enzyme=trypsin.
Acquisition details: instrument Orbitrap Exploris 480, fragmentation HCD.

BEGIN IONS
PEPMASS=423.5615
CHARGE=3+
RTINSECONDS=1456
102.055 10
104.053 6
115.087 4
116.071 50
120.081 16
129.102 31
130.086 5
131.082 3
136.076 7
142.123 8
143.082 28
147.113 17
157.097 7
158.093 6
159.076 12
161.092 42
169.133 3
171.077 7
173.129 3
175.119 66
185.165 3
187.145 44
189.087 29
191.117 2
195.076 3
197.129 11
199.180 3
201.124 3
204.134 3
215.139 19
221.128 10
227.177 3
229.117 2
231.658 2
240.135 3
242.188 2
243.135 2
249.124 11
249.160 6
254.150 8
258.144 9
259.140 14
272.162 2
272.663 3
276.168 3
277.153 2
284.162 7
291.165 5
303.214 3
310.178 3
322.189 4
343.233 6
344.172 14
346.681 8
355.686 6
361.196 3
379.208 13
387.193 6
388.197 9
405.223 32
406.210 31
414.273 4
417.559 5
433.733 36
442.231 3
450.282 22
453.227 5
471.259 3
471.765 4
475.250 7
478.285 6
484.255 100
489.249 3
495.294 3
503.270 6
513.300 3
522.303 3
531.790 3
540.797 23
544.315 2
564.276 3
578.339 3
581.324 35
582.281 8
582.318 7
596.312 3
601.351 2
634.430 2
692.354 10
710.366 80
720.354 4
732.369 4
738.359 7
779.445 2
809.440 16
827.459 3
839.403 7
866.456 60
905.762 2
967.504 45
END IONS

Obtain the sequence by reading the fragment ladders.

The uncharged mass of the precursor at m/z 423.5615 (3+) is 1267.663 Da.

Series: y; read from: C-terminus; start: water plus a proton (19.018):
y1 147.113: +128.095 = K
y2 303.214: +156.101 = R
y3 450.282: +147.068 = F
y4 581.324: +131.042 = M
y5 710.366: +129.042 = E
y6 809.440: +99.074 = V
y7 866.456: +57.016 = G
y8 967.504: +101.048 = T
Last y ion to MH+: 301.17 = an unread stretch

These steps get as far as {301.17}TGVEMFRK, leaving the gaps open.

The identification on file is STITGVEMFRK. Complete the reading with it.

The gap of 301.17 is STI, calculated 301.164.
The whole peptide comes to 1267.659 Da, against 1267.663 measured.

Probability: 99%
Peaks accounted for:
* 102.055 = imm(E)
* 104.053 = imm(M)
* 120.081 = imm(F)
* 129.102 = y_1-18
* 130.086 = y_1-17
* 131.082 = TG-28 internal
* 147.113 = y_1
* 157.097 = GV internal
* 159.076 = TG internal
* 161.092 = a_2
* 171.077 = b_2-18
* 187.145 = TI-28 internal
* 189.087 = b_2
* 197.129 = TI-18 internal
* 201.124 = VE-28 internal
* 215.139 = TI internal
* 229.117 = VE internal
* 240.135 = TGV-18 internal
* 254.150 = ITG-18 internal
* 258.144 = TGV internal
* 272.162 = ITG internal
* 284.162 = b_3-18
* 291.165 = y_4^2
* 303.214 = y_2
* 346.681 = y_5-18^2
* 355.686 = y_5^2
* 405.223 = y_6^2
* 417.559 = p-18^3
* 433.733 = y_7^2
* 442.231 = b_5-18
* 450.282 = y_3
* 475.250 = y_8-18^2
* 484.255 = y_8^2
* 531.790 = y_9-18^2
* 540.797 = y_9^2
* 581.324 = y_4
* 582.318 = y_10-18^2
* 692.354 = y_5-18
* 710.366 = y_5
* 809.440 = y_6
* 866.456 = y_7
* 967.504 = y_8